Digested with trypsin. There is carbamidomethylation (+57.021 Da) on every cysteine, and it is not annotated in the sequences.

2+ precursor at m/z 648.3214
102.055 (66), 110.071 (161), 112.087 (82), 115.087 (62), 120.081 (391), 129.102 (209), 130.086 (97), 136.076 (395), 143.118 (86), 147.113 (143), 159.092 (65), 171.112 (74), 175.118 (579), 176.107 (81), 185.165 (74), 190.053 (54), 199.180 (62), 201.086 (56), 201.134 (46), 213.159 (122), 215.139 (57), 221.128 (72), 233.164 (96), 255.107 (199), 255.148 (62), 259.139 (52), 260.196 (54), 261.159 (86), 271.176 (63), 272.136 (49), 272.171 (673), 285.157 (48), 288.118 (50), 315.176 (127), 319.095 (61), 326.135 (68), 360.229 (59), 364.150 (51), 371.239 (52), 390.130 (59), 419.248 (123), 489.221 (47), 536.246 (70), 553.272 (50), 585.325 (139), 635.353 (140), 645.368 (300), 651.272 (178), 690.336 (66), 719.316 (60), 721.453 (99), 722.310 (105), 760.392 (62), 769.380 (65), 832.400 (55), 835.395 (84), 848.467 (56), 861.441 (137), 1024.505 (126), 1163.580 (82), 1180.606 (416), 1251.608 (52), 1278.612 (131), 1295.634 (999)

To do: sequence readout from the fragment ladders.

A neutral mass of 1294.628 Da follows from the precursor at m/z 648.3214 with charge 2+.

Stepping through the y ions from the C-terminus, beginning from water plus a proton (19.018):
y1 175.118: +156.100 = R
y? 645.368: +470.250 = residues not identified by this step
y? 760.392: +115.024 = D
y? 861.441: +101.049 = T
y? 1024.505: +163.064 = Y
y? 1180.606: +156.101 = R
Last y -> MH+ (whole peptide): 115.03 = D

For the b series, read from the N-terminus and start from a proton (1.007):
b2 272.136: +271.129 = a gap that could be D + R
b4 536.246: +264.110 = a gap that could be T + Y
b5 651.272: +115.026 = D
b6 722.310: +71.038 = A
b7 835.395: +113.085 = L/I

Between the cleavages of b 835.395 and y 175.118, by the precursor mass: 286.13 = residues not identified by this step

Putting the steps together: DRYTDAL(286.13 Da)R. This is not a full sequence. Mass does not tell L from I, so L stands for either.

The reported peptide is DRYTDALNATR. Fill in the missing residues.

NAT weighs 286.128, for the gap of 286.13.
Calculated mass 1294.627 Da; observed 1294.628 Da.

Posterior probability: 99%
Fragment assignments:
imm(R-NH3)	112.087
imm(Y)	136.076
y1	175.118
b2-NH3	255.107
y2-NH3	259.139
b2	272.136
internal TDA	288.118
b4	536.246
y6	645.368
b5	651.272
b6	722.310
y7	760.392
b7	835.395
y8	861.441
y9	1024.505
y10-NH3	1163.580
y10	1180.606
parent	1295.634